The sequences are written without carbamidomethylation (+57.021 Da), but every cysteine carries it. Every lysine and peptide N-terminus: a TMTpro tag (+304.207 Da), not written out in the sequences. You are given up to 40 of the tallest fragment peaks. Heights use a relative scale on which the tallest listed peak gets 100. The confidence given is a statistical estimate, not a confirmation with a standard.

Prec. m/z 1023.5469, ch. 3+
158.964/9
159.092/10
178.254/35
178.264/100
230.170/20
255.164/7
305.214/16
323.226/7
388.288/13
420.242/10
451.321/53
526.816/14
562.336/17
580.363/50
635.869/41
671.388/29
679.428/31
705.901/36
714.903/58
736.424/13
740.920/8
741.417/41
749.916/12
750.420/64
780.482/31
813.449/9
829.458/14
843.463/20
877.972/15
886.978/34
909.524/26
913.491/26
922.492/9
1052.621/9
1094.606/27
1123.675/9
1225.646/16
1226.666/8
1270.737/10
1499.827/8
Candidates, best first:
1) DKAEAFASAWSAMGQETVEK (confidence 0.99)
Elemental formula: C117[13C]21H217N27[15N]6O42S | Theoretical neutral mass: 3067.6106 Da | Precursor mass error: +2.7 ppm | Matched intensity: 73% | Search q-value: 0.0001 | Species: Mus musculus | Precursor neutral mass: 3067.619 Da
Ions assigned: [(451.32, "y1"), (580.36, "y2"), (679.43, "y3"), (780.48, "y4"), (909.52, "y5"), (1094.61, "y7"), (1225.65, "y8"), (420.24, "b1"), (1052.62, "b4"), (526.82, "b4²⁺"), (1123.68, "b5"), (562.34, "b5²⁺"), (1270.74, "b6"), (635.87, "b6²⁺"), (671.39, "b7²⁺"), (714.90, "b8²⁺"), (1499.83, "b9"), (750.42, "b9²⁺"), (843.46, "b10²⁺"), (886.98, "b11²⁺"), (922.49, "b12²⁺"), (705.90, "b8-H2O²⁺"), (741.42, "b9-H2O²⁺"), (877.97, "b11-H2O²⁺"), (913.49, "b12-H2O²⁺"), (159.09, "imm(W)"), (305.21, "intact tag")]

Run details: The analysed material came from Mus musculus. The sample: material: heart. The digestion used trypsin. The instrument in this experiment was Orbitrap Fusion Lumos; ions were fragmented by HCD.